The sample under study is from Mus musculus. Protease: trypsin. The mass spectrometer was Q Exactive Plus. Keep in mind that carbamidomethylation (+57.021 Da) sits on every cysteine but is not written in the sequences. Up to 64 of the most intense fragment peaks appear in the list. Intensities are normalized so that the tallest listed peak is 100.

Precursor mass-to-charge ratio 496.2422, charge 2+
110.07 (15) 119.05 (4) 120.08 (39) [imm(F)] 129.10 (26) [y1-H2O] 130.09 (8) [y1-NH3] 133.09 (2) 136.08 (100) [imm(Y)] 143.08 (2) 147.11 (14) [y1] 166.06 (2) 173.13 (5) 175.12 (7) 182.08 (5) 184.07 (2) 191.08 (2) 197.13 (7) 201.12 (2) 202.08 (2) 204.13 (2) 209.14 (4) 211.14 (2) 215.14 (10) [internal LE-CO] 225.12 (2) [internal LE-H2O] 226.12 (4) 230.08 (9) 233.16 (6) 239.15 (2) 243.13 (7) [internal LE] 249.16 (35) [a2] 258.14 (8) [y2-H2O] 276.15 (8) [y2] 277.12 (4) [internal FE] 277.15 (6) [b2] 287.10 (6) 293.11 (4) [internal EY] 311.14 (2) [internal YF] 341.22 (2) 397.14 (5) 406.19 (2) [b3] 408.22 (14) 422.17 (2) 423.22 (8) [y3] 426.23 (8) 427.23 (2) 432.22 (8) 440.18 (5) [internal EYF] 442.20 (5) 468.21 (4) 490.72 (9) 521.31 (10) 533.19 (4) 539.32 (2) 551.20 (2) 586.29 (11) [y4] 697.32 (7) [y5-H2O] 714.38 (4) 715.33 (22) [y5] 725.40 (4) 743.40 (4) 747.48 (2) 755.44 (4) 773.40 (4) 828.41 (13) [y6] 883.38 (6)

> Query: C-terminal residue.
K (lysine).

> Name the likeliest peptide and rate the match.
YLEYFEK
Estimated confidence: very high
Other candidates: none

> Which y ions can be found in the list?
y1, y2, y3, y4, y5 and y6.

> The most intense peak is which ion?
The signal at m/z 136.08 is annotated imm(Y): the immonium ion of tyrosine.

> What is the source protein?
Tetratricopeptide repeat domain 13 (Ttc13, A0A1L1SSC7), residues 598 to 604.

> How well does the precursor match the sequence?
The calculated m/z equals 496.2422; accordingly, the error equals 0.0 ppm.